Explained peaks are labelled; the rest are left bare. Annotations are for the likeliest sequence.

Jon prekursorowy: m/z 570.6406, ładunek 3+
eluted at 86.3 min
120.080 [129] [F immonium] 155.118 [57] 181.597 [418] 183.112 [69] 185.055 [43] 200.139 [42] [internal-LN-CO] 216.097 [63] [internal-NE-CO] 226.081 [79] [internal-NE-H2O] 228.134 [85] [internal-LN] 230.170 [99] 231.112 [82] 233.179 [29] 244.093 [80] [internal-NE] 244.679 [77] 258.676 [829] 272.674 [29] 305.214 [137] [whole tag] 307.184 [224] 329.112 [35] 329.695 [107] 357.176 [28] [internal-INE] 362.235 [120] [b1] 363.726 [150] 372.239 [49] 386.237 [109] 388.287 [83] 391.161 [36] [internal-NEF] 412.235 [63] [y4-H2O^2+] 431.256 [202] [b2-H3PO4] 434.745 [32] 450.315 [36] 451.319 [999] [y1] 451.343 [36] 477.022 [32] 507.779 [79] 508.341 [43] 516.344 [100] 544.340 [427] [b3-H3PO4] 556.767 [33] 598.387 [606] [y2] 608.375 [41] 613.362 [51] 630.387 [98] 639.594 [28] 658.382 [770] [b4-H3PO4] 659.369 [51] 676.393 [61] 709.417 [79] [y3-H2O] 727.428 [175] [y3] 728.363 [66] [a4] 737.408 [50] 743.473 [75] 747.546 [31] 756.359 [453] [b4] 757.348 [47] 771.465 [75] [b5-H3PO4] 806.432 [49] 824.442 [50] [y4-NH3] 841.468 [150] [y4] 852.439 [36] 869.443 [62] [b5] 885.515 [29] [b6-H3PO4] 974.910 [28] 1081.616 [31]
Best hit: [TMTpro]-GS[Phospho]LNINEFK[TMTpro]
How sure: 0.99
Modifications: a TMTpro tag on the N-terminus, phosphorylation on S2 and a TMTpro tag on K9
Molecular formula: C61[13C]14H123N14[15N]4O24P
Precursor mass error: -2.7 ppm
Explained intensity: 58%
From protein: Protein S100-A13 (S100a13, P97352)
Position in protein: 31-39
Observed mass: 1708.900 Da

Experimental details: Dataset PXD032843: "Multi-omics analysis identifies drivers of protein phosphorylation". The sample derives from Mus musculus. The sample: strain: Collaborative Cross strains (mixed in multiplex); material: heart; treatment: fasted 6 hours; extract: Fe-NTA phosphopeptide enrichment; multiplexed samples: male and female mice of 58 Collaborative Cross strains plus pooled reference. The protease here was trypsin. Fragmentation type: HCD.